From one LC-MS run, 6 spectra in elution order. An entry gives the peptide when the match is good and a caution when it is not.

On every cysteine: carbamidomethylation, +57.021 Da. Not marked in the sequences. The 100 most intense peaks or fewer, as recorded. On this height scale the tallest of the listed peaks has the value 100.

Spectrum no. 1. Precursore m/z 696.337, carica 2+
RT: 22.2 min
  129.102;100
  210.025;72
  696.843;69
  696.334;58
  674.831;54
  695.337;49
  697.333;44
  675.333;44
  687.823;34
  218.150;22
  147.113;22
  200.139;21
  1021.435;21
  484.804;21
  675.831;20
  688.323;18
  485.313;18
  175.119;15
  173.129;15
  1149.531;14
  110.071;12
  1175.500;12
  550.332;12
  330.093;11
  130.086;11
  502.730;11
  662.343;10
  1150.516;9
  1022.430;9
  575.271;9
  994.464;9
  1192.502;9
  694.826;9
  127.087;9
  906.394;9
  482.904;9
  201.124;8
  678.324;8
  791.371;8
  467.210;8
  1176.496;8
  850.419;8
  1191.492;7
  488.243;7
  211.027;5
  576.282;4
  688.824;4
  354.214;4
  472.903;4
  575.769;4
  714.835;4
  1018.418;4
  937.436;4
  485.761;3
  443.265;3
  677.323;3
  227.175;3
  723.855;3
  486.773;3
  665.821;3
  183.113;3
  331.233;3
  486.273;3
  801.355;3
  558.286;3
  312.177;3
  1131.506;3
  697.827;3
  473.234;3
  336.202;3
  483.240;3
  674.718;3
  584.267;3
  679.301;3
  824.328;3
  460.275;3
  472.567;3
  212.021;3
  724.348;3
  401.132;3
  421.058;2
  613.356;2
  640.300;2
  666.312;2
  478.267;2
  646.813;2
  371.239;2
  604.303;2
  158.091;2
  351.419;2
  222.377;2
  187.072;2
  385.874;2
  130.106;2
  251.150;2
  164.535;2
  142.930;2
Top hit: [Carbamyl]-AKKDDTDDEIAK
Estimated confidence: 99%
Alternatives: none close
Mods: carbamylation on the N-terminus | Matched intensity: 36% | Observed mass: 1390.659 Da
Marked peaks:
mz,ion
129.102,y1-H2O
696.334,prec++
687.823,prec-NH3++
218.150,y2
147.113,y1
200.139,y2-H2O
1021.435,y9
688.323,prec-NH3++ isotope
1149.531,y10
130.086,y1-NH3
1022.430,y9 isotope
575.271,y10++
906.394,y8
201.124,y2-NH3
791.371,y7
688.824,prec-NH3++ 2nd isotope
354.214,b3-NH3
575.769,y10++ isotope
331.233,y3
486.273,b4
558.286,y5-NH3
1131.506,y10-H2O
584.267,b5-NH3
460.275,y4
371.239,b3
130.106,y1-H2O isotope

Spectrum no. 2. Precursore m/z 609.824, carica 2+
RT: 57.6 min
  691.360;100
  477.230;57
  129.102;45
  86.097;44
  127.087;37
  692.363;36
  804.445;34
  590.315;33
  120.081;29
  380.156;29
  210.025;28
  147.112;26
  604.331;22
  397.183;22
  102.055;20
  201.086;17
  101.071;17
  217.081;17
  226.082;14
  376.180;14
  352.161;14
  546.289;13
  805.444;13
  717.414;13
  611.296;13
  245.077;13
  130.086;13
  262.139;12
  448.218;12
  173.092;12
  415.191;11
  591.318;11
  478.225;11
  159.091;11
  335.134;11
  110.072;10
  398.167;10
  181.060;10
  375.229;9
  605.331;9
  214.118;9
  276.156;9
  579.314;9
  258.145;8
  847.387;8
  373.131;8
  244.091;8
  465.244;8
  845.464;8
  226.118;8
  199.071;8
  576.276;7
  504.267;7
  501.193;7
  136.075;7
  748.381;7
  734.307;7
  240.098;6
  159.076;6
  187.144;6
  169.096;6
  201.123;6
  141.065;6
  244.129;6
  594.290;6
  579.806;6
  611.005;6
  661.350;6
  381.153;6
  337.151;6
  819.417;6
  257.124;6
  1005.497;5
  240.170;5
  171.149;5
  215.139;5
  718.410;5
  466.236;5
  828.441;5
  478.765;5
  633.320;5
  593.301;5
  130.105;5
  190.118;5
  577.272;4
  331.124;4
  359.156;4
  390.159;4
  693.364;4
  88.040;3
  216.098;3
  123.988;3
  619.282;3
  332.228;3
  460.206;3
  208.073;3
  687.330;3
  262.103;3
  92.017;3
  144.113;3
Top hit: [Carbamyl]-ENKITITNDK
Estimated confidence: 45%
Alternatives: ENK[Carbamyl]ITITNDK (45%)
Localization is not certain.
Observed mass: 1217.633 Da
Marked peaks under the best match:
mz,ion
691.360,y6
477.230,y4
129.102,y1-H2O
86.097,imm. L/I
692.363,y6 isotope
804.445,y7
590.315,y5
147.112,y1
397.183,b3-H2O
102.055,imm. E
376.180,y3
805.444,y7 isotope
130.086,y1-NH3
262.139,y2
415.191,b3
591.318,y5 isotope
398.167,b3-NH3
244.129,y2-H2O
130.105,y1-H2O isotope
331.124,TND internal
359.156,y3-NH3
693.364,y6 2nd isotope
88.040,imm. D
460.206,y4-NH3

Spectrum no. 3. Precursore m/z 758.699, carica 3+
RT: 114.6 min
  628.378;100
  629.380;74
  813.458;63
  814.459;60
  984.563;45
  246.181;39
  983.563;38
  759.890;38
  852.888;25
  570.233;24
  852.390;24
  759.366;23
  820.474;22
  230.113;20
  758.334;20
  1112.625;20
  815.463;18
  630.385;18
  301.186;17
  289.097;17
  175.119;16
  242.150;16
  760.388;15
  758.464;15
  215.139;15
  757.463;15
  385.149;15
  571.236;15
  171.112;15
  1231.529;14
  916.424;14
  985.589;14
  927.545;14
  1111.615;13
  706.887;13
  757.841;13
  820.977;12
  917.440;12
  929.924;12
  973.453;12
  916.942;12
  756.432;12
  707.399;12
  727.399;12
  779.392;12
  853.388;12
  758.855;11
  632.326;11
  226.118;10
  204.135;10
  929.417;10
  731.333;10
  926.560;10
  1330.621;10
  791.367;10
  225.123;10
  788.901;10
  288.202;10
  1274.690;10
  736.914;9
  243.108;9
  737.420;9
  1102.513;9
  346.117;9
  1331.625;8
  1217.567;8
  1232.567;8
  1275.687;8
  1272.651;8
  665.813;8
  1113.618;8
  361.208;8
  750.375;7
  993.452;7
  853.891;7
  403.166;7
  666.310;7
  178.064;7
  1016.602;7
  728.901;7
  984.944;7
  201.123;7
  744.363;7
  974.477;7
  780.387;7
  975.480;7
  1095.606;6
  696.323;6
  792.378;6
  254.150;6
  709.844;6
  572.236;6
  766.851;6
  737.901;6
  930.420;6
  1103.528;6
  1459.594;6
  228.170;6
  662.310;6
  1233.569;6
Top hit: [Carbamyl]-AVTQKGNAMVEEGHFAAEDVK
Estimated confidence: 55%
Alternatives: AVTQK[Carbamyl]GNAMVEEGHFAAEDVK (45%)
Localization is not certain.
Observed mass: 2273.075 Da
Marked peaks under the best match:
mz,ion
246.181,y2
852.888,y16++ isotope
852.390,y16++
916.424,y17++
779.392,y7
853.388,y16++ 2nd isotope
632.326,y6
731.333,y13++
1330.621,y12
1102.513,y10
1331.625,y12 isotope
665.813,y12++
361.208,y3
853.891,y16++ 3rd isotope
666.310,y12++ isotope
766.851,y14++
228.170,y2-H2O

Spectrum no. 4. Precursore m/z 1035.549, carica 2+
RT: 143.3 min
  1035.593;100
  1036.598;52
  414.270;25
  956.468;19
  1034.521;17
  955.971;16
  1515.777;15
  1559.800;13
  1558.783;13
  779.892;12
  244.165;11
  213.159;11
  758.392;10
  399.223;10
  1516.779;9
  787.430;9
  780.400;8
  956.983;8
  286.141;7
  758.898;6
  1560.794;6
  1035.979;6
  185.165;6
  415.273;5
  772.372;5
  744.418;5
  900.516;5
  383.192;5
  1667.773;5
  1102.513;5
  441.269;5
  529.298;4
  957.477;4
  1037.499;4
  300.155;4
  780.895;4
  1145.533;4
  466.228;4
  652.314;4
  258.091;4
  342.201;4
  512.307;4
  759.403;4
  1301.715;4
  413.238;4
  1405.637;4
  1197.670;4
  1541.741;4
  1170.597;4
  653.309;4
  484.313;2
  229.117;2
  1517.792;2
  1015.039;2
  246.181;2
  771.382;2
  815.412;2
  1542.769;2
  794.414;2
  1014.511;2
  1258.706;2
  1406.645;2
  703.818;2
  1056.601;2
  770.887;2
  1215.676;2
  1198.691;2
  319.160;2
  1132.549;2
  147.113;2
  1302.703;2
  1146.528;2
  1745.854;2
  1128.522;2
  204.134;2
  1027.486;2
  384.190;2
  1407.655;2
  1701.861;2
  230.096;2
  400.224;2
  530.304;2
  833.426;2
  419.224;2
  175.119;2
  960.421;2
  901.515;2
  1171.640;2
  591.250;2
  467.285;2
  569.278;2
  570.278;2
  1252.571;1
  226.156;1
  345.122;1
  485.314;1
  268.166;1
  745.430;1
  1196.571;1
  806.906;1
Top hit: VLLDAPCSGTGVISK[Carbamyl]DPAVK
Estimated confidence: 98%
Alternatives: none close
Mods: carbamylation on K15 | Matched intensity: 31% | Observed mass: 2069.083 Da
Marked peaks:
mz,ion
414.270,y4
1559.800,y15 isotope
1558.783,y15
779.892,y15++
213.159,b2
787.430,y7
780.400,y15++ isotope
1560.794,y15 2nd isotope
185.165,a2
415.273,y4 isotope
900.516,y8
383.192,DPAV internal
441.269,b4
529.298,y5
300.155,LDA internal
780.895,y15++ 2nd isotope
342.201,LLD internal
512.307,b5
1301.715,y13
413.238,LLDA internal
1541.741,y15-NH3
484.313,a5
246.181,y2
771.382,y15-NH3++
815.412,y16++
1056.601,y10
770.887,y15-H2O++
147.113,y1
384.190,K[Carbamyl]DP internal
530.304,y5 isotope
901.515,y8 isotope
345.122,PCS internal
485.314,a5 isotope
268.166,PAV internal
806.906,y16-NH3++

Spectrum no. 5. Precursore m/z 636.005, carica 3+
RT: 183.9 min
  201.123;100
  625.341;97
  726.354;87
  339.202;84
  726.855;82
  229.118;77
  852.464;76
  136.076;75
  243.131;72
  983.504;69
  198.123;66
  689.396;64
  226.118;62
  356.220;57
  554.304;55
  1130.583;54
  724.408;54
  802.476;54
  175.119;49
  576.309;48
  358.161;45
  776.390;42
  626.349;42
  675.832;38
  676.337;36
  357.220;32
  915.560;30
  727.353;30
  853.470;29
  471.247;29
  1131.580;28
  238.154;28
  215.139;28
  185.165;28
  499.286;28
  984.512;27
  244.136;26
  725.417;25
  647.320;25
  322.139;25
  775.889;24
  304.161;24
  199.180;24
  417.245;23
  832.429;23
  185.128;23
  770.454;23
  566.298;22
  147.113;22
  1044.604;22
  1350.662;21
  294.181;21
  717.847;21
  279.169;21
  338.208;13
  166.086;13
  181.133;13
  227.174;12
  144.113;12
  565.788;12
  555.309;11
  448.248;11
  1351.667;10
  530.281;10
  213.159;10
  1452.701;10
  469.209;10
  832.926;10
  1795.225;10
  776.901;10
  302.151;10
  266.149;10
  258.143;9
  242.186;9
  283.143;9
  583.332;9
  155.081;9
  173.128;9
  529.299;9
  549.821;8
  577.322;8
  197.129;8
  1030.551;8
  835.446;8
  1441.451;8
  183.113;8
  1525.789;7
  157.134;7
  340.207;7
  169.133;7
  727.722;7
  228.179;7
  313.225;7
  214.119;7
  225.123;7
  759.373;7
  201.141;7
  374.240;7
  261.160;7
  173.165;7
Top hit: [Carbamyl]-KALVTGYFMQVAHLER
Estimated confidence: 99%
Alternatives: none close
Mods: carbamylation on the N-terminus | Matched intensity: 64% | Observed mass: 1904.993 Da
Marked peaks:
mz,ion
201.123,VT internal
625.341,y5
726.354,y12++
339.202,b3-NH3
726.855,y12++ isotope
852.464,y7
136.076,imm. Y
243.131,LE internal
983.504,y8
226.118,b2-NH3
554.304,y4
1130.583,y9
724.408,y6
175.119,y1
776.390,y13++ isotope
626.349,y5 isotope
675.832,y11++
676.337,y11++ isotope
727.353,y12++ 2nd isotope
853.470,y7 isotope
1131.580,y9 isotope
215.139,LE-CO internal
185.165,LV-CO internal
984.512,y8 isotope
244.136,LE internal isotope
725.417,y6 isotope
647.320,y10++
322.139,TGY internal
775.889,y13++
304.161,y2
417.245,y3
832.429,y14++
185.128,AL internal
1350.662,y11
717.847,y12-NH3++
144.113,a1
565.788,y9++
555.309,y4 isotope
1351.667,y11 isotope
213.159,LV internal
469.209,TGYF internal
832.926,y14++ isotope
258.143,VTG internal
173.128,VT-CO internal
835.446,y7-NH3
183.113,VT-H2O internal
157.134,AL-CO internal
340.207,b3-NH3 isotope
225.123,LE-H2O internal

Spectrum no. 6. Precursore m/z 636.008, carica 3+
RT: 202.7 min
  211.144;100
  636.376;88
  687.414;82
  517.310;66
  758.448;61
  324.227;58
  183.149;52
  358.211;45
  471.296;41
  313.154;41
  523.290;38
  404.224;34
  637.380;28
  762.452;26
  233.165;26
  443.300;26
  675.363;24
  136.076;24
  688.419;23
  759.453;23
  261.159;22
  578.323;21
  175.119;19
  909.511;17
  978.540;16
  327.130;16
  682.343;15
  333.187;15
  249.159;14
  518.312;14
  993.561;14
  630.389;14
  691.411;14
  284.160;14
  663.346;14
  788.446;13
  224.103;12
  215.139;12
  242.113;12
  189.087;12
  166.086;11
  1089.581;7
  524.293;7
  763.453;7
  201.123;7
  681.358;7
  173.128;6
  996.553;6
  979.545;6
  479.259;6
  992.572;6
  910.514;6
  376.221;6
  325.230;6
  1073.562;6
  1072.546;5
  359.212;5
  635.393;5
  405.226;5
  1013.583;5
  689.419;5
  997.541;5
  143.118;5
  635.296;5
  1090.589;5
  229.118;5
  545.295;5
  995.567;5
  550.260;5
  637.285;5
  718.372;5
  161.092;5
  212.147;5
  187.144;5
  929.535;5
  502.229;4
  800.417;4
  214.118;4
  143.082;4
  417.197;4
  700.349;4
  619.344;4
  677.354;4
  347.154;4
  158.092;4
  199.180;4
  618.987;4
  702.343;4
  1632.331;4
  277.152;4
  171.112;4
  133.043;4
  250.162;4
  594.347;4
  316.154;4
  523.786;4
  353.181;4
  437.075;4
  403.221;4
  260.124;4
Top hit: STLTDSLVCK[Carbamyl]AGIIASAR
Estimated confidence: 99%
Alternatives: none close
Mods: carbamylation on K10 | Matched intensity: 29% | Observed mass: 1905.002 Da
Marked peaks:
mz,ion
687.414,y7
517.310,y5
758.448,y8
404.224,y4
688.419,y7 isotope
759.453,y8 isotope
175.119,y1
333.187,y3
518.312,y5 isotope
630.389,y6
284.160,b3-H2O
189.087,b2
1089.581,y10
1072.546,y10-NH3
405.226,y4 isotope
689.419,y7 2nd isotope
1090.589,y10 isotope
545.295,y10++
161.092,a2
417.197,LTDS internal
700.349,b7-H2O
158.092,y1-NH3
133.043,imm. C(cam)
403.221,b4

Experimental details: The sample material stems from Homo sapiens. Allele-specific transcription factor binding at colorectal cancer risk SNPs was mapped by DNA pulldown of nuclear extracts from colorectal cancer cell lines with reference or alternate allele oligonucleotides, followed by quantitative proteomics. The design compares the two alleles of each SNP, with rs1800734 studied in most depth across three cell lines. Sample details: strain: LoVo. The proteins underwent trypsin digestion. Method used for fragmentation: HCD.